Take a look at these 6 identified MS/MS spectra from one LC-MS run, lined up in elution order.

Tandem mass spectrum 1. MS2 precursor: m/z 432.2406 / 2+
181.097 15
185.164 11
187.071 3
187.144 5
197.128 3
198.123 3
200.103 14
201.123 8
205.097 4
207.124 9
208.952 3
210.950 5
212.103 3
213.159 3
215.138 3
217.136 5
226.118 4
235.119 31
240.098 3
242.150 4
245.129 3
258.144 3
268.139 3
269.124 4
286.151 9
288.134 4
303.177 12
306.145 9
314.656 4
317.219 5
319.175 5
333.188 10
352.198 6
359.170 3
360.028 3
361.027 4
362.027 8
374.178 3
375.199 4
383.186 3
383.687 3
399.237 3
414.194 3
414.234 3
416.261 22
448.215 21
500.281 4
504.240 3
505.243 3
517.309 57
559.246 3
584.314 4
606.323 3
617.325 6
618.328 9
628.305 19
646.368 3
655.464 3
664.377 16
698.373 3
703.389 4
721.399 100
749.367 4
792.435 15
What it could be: {"AAGFTLQR": "99%"}
Cleavages seen: 6 of 7 | Protein: Outer membrane efflux protein, putative (CT1347, Q8KCR6) | Observed mass: 862.467 Da
Fragment matches: int TL-CO at 187.144; int TL-H2O at 197.128; b3 at 200.103; int GF at 205.097; int TL at 215.138; int LQ at 242.150; y2-NH3 at 286.151; int GFT-H2O at 288.134; y2 at 303.177; int GFT at 306.145; y6-H2O++ at 352.198; y3-NH3 at 399.237; y3 at 416.261; b5 at 448.215; y4-NH3 at 500.281; y4 at 517.309; y5-H2O at 646.368; y5 at 664.377; y6-H2O at 703.389; y6 at 721.399; y7 at 792.435

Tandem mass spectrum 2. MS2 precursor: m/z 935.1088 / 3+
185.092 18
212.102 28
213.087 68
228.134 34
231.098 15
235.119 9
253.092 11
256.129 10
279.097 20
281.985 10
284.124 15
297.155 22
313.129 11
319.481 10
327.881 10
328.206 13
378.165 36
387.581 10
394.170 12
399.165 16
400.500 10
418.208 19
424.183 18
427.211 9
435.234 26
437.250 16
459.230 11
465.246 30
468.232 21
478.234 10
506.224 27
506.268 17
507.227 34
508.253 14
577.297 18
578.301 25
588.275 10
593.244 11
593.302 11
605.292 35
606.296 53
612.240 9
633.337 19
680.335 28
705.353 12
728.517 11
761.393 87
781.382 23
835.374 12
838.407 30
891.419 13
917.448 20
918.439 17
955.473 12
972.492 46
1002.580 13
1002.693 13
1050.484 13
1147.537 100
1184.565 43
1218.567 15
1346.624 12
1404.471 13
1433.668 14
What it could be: {"VLDHPAQPNPDWSGAAPDPGTSSAPYR": "99%"}
Cleavages seen: 17 of 26 | Protein: NAD-dependent epimerase/dehydratase family protein (CT0230, Q8KFU2) | Observed mass: 2802.305 Da
Fragment matches: int PD-CO at 185.092; int PN at 212.102; int PD at 213.087; int HP at 235.119; int DH at 253.092; int PGT at 256.129; int APD at 284.124; y5++ at 297.155; int PDW at 399.165; y3-NH3 at 418.208; int PNPD at 424.183; y3 at 435.234; a4 at 437.250; y9-H2O++ at 459.230; b4 at 465.246; y9++ at 468.232; b9-NH3++ at 478.234; y4 at 506.268; int PAQPN at 508.253; y5 at 593.302; b6 at 633.337; y6 at 680.335; b7 at 761.393; y7 at 781.382; y8 at 838.407; y9-H2O at 917.448; y9-NH3 at 918.439; b9-NH3 at 955.473; b9 at 972.492; y10 at 1050.484; y11 at 1147.537; b11 at 1184.565; y12 at 1218.567; y14 at 1346.624; y15 at 1433.668

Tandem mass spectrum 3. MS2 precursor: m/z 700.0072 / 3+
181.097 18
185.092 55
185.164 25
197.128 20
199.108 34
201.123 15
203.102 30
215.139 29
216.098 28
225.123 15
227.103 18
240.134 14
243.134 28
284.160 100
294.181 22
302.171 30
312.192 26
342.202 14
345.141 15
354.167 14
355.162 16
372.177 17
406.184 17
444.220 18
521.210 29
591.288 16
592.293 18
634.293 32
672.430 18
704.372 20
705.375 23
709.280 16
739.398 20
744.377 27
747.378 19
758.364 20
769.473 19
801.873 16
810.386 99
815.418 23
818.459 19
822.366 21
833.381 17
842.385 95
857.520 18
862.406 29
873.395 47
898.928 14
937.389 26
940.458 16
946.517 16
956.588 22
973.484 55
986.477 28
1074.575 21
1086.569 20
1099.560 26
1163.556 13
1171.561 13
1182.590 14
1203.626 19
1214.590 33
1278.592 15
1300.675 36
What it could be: {"TTVIPGNHDLIDLEEEM(ox)R": "90%"}
Cleavages seen: 8 of 17 | Protein: Calcineurin-like phosphoesterase domain-containing protein (CT1595, Q8KC31) | Observed mass: 2097.000 Da
Fragment matches: b2-H2O at 185.092; b2 at 203.102; b3-H2O at 284.160; b3 at 302.171; int DLI at 342.202; int LEE-H2O at 354.167; int LEE at 372.177; int PGNH at 406.184; int PGNHD at 521.210; int PGNHDL at 634.293; y5 at 709.280; y6-CH4SO at 758.364; y14-CH4SO++ at 810.386; y6 at 822.366; y14-H2O++ at 833.381; y14++ at 842.385; y7-CH4SO at 873.395; y15++ at 898.928; y7 at 937.389; y8-CH4SO at 986.477; y9-CH4SO at 1099.560; y9 at 1163.556; y10-CH4SO at 1214.590; y10 at 1278.592

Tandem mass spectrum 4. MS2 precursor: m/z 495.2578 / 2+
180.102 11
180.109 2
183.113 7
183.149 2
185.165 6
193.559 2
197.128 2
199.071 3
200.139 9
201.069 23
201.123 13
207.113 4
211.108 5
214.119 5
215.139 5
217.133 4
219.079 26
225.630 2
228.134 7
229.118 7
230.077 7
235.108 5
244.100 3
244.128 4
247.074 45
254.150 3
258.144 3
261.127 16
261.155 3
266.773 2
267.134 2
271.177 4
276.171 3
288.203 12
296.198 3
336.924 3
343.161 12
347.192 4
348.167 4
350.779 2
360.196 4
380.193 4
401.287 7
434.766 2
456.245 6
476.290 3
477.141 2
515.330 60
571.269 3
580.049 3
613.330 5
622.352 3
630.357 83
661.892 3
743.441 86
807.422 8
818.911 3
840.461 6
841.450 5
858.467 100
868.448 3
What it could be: {"MDIDNLLR": "99%"}
Cleavages seen: 6 of 7 | Protein: PAS domain-containing protein (CT2071, Q8KAT4) | Observed mass: 988.501 Da
Fragment matches: int NL-CO at 200.139; int DI-CO at 201.123; a2 at 219.079; int NL at 228.134; int DI at 229.118; int DN at 230.077; b2 at 247.074; y2-NH3 at 271.177; y2 at 288.203; int IDN at 343.161; y3 at 401.287; int IDNL at 456.245; y4 at 515.330; y5-NH3 at 613.330; y5 at 630.357; y6 at 743.441; y7-H2O at 840.461; y7 at 858.467

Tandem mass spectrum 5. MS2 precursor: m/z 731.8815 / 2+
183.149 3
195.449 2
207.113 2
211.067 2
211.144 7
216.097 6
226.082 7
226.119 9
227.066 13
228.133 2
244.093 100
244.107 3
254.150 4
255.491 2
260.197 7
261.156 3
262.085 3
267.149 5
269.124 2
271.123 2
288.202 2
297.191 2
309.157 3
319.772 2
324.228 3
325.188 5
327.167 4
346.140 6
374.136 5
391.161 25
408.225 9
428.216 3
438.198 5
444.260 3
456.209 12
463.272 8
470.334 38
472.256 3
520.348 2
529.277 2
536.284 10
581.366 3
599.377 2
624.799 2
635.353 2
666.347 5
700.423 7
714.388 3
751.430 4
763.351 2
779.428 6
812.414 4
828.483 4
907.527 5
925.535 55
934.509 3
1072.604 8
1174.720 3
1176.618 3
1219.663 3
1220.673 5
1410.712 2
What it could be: {"DQFFPQTEPLIK": "99%"}
Cleavages seen: 8 of 11 | Protein: Hydrogenase/sulfur reductase, beta subunit (hydB-2, Q8KD08) | Observed mass: 1461.748 Da
Fragment matches: int PL-CO at 183.149; int PL at 211.144; a2 at 216.097; b2-H2O at 226.082; int PQ at 226.119; b2-NH3 at 227.066; b2 at 244.093; y2 at 260.197; int PQT-H2O at 309.157; int PLI at 324.228; int PQT at 327.167; b3-NH3 at 374.136; b3 at 391.161; int PQTE at 456.209; y8++ at 463.272; y4 at 470.334; y5-H2O at 581.366; y5 at 599.377; int PQTEPL at 666.347; y6 at 700.423; y7 at 828.483; y8-H2O at 907.527; y8 at 925.535; y9 at 1072.604; y10 at 1219.663; y10 isotope at 1220.673

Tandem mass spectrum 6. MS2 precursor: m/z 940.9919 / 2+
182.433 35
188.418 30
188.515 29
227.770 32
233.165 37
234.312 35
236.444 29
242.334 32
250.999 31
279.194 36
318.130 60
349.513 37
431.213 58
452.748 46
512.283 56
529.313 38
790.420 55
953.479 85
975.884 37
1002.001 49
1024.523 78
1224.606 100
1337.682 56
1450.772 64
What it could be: {"TTDILLEAAYFNPASVR": "99%"}
Cleavages seen: 8 of 16 | Protein: Phenylalanine--tRNA ligase beta subunit (pheT, Q8KEF9) | Observed mass: 1879.969 Da
Fragment matches: b3 at 318.130; b4 at 431.213; y5-NH3 at 512.283; y5 at 529.313; y7 at 790.420; y8 at 953.479; y9 at 1024.523; y11 at 1224.606; y12 at 1337.682; y13 at 1450.772

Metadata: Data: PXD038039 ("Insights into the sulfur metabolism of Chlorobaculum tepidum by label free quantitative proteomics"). Taxonomy: Chlorobaculum tepidum TLS. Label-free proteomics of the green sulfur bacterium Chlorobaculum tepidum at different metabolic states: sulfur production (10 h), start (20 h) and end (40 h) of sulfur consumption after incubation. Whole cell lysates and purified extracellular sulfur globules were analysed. Conditions of this sample: material: whole cell lysate; time: 40 hours post incubation. Protease: trypsin. Fragmentation | HCD.